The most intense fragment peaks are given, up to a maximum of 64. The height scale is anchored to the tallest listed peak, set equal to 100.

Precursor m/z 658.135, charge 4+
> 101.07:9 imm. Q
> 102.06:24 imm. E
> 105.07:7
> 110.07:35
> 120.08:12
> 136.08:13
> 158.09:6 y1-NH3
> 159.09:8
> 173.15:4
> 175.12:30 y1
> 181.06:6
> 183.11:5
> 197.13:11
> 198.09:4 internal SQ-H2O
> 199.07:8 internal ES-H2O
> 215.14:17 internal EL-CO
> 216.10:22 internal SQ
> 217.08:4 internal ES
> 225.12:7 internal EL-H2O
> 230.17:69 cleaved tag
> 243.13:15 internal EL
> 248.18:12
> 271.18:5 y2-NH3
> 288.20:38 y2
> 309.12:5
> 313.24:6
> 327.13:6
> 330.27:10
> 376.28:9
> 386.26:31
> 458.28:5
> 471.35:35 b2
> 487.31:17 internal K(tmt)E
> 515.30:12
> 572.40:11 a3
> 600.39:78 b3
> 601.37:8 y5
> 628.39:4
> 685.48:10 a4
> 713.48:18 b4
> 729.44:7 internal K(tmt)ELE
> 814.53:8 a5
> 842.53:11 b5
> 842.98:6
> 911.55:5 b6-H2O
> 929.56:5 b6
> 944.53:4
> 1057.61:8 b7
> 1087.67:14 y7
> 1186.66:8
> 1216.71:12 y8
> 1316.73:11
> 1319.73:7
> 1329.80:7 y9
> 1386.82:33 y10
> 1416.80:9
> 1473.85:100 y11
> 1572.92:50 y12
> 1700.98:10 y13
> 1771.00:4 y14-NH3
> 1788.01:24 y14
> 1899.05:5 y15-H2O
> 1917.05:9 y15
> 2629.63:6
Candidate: LK(tmt)ELESQVSGLEK(tmt)EAIELR - 99%
Modified residues: a TMT 6/10/11-plex tag on K2 and a TMT 6/10/11-plex tag on K13
Formula: C110[13C]8H203N27[15N]2O37
Calculated monoisotopic mass: 2628.5104 Da
From protein: Ribosome-binding protein 1 (RRBP1, Q9P2E9)
Protein positions: 989-1007

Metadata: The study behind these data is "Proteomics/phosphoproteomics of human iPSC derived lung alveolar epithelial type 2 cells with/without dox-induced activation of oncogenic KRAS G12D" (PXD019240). Origin (species): Homo sapiens. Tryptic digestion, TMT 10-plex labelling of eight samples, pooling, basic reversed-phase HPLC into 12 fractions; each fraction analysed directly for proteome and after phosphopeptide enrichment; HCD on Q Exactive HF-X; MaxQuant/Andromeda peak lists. Cleaved with trypsin. Acquisition instrument: Q Exactive HF-X. Note that fragments of known charge are reported as if singly charged.